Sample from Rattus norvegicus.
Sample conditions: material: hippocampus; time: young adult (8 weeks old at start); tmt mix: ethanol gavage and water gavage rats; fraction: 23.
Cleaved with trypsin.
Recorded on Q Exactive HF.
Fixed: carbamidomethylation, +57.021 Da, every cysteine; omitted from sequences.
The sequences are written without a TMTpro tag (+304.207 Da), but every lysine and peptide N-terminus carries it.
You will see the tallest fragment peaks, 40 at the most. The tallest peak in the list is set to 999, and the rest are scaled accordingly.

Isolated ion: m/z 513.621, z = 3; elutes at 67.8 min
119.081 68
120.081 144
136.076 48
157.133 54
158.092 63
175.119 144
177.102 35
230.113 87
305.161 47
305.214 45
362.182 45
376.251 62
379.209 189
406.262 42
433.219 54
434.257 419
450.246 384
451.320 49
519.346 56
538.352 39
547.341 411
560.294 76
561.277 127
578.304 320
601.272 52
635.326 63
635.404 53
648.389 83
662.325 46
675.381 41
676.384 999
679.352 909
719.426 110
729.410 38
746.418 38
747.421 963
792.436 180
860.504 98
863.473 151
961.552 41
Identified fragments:
| m/z | ion |
|---|---|
| 175.119 | y1 |
| 379.209 | y3 |
| 450.246 | y4 |
| 578.304 | y5 |
| 679.352 | y6 |
| 792.436 | y7 |
| 863.473 | y8 |
| 434.257 | b1 |
| 547.341 | b2 |
| 676.384 | b3 |
| 747.421 | b4 |
| 860.504 | b5 |
| 961.552 | b6 |
| 158.092 | y1-NH3 |
| 305.161 | y2-NH3 |
| 362.182 | y3-NH3 |
| 433.219 | y4-NH3 |
| 561.277 | y5-NH3 |
| 662.325 | y6-NH3 |
| 729.410 | b4-H2O |
| 406.262 | a1 |
| 519.346 | a2 |
| 648.389 | a3 |
| 719.426 | a4 |
| 230.113 | internal-TQ |
| 120.081 | imm. F |
| 305.214 | cleaved tag |
Proposed sequence: EIEAITQAGFR - near certain
Modified residues: only the fixed ones
Chemical formula: C62[13C]7H112N16[15N]2O21
Theoretical neutral mass: 1537.8425 Da
Explained intensity: 90%
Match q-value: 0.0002
Source protein: Beta-hexosaminidase subunit alpha (Hexa, Q641X3)
Order not fixed by the main ion series: G9-F10